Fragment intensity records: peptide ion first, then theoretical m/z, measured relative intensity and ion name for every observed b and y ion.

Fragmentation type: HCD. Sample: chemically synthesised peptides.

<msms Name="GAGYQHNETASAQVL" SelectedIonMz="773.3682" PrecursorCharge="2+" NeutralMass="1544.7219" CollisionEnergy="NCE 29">
<mz>1029.44 1315.57 658.29 1187.51 558.74 594.26 231.17 1116.47 857.35 958.40 707.82 132.10 614.27 479.70 515.22 359.23 728.31</mz>
<ab>1000 974 846 820 744 539 513 487 410 359 308 256 256 205 205 128 128</ab>
<assignment>"b10" "b13" "b13++" "b12" "b11++" "b12++" "y2" "b11" "b8" "b9" "b14++" "y1" "b6" "b9++" "b10++" "y3" "b7"</assignment>
</msms>

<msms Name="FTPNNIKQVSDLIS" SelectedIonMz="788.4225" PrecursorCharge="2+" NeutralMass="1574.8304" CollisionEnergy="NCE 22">
<mz>664.36 679.36 735.90 622.82 219.13 687.35 1357.71 249.12 1042.57 1327.72 889.50 1244.63 534.28 574.26 714.89 943.50 1129.60 332.22 815.44 1002.58</mz>
<ab>1000 671 456 266 139 139 139 101 76 76 63 51 38 25 25 25 25 13 13 13</ab>
<assignment>"y12++" "b12++" "b13++" "b11++" "y2" "b6" "b12" "b2" "b9" "y12" "y8" "b11" "y5" "b5" "y13++" "b8" "b10" "y3" "b7" "y9"</assignment>
</msms>

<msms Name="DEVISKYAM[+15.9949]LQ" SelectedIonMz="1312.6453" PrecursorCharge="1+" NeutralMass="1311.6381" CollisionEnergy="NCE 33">
<mz>344.15 245.08 835.42 457.23 906.46 544.26 856.42 769.39 672.36 260.16 1053.49 969.51 1166.58 147.08 407.20 478.23 641.30 1068.58 1197.62</mz>
<ab>1000 460 370 320 220 180 140 110 70 50 50 40 40 30 30 30 20 10 10</ab>
<assignment>"b3" "b2" "b7" "b4" "b8" "b5" "y7" "y6" "b6" "y2" "b9" "y8" "b10" "y1" "y3" "y4" "y5" "y9" "y10"</assignment>
</msms>

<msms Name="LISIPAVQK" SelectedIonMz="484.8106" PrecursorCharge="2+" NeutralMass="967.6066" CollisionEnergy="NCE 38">
<mz>542.33 275.17 227.18 374.24 742.45 314.21 445.28 147.11 655.41 271.67 855.53</mz>
<ab>1000 230 200 200 190 90 80 40 40 20 10</ab>
<assignment>"y5" "y2" "b2" "y3" "y7" "b3" "y4" "y1" "y6" "y5++" "y8"</assignment>
</msms>

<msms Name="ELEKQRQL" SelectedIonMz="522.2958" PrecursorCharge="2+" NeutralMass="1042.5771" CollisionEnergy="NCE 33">
<mz>801.46 544.32 672.42 456.75 243.13 401.23 457.77 416.26 336.71 784.43 392.72 914.54 372.18 132.10</mz>
<ab>1000 740 730 540 330 320 310 300 270 180 140 50 40 20</ab>
<assignment>"y6" "y4" "y5" "b7++" "b2" "y6++" "y7++" "y3" "y5++" "b6" "b6++" "y7" "b3" "y1"</assignment>
</msms>

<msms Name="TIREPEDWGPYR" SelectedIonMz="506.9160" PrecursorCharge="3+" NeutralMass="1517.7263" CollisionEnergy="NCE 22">
<mz>492.26 435.24 841.41 652.80 514.25 421.21 339.67 678.34 542.76 363.69 793.36 246.63 726.38 215.14 218.12 397.19 1027.48 371.24 510.23 709.35 1084.51 175.12 299.17 338.18</mz>
<ab>1000 450 410 400 280 250 220 210 190 160 150 140 140 100 100 70 40 30 30 30 30 20 20 20</ab>
<assignment>"y4" "y3" "b7" "y10++" "b8++" "b7++" "y5++" "y5" "b9++" "b6++" "y6" "y4++" "b6" "b2" "y3++" "y6++" "b8" "b3" "y8++" "y11++" "b9" "y1" "b5++" "y2"</assignment>
</msms>

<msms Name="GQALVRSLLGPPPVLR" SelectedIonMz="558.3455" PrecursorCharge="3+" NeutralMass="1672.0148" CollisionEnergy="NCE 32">
<mz>744.47 581.38 708.96 735.45 678.43 652.41 339.72 186.09 995.60 484.32 825.49 848.54 291.19 938.58 257.12 602.88 175.12 712.41 368.23 625.38 1048.65</mz>
<ab>1000 430 350 350 220 210 200 190 180 150 110 110 90 90 80 60 50 30 20 20 20</ab>
<assignment>"y14++" "y5" "y13++" "y7" "y6" "y12++" "y6++" "b2" "b10" "y4" "b8" "y8" "y5++" "b9" "b3" "y11++" "y1" "b7" "y7++" "b6" "y10"</assignment>
</msms>

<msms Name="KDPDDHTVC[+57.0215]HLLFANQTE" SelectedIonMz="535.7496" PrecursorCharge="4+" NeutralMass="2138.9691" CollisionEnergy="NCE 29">
<mz>148.06 588.61 526.92 249.11 825.39 716.34 477.89 603.25 550.60 659.80 716.85 882.41 789.87 440.20 244.13 631.30 402.50 456.21 354.65 571.24 405.17 341.18 946.44</mz>
<ab>1000 640 490 430 400 360 350 350 340 290 280 260 250 210 130 120 100 100 70 70 50 30 30</ab>
<assignment>"y1" "b15+++" "b13+++" "y2" "b14++" "b12++" "b12+++" "b10++" "b14+++" "b11++" "y12++" "b15++" "b13++" "b11+++" "b2" "b16+++" "b10+++" "b4" "b6++" "b5" "b7++" "b3" "b16++"</assignment>
</msms>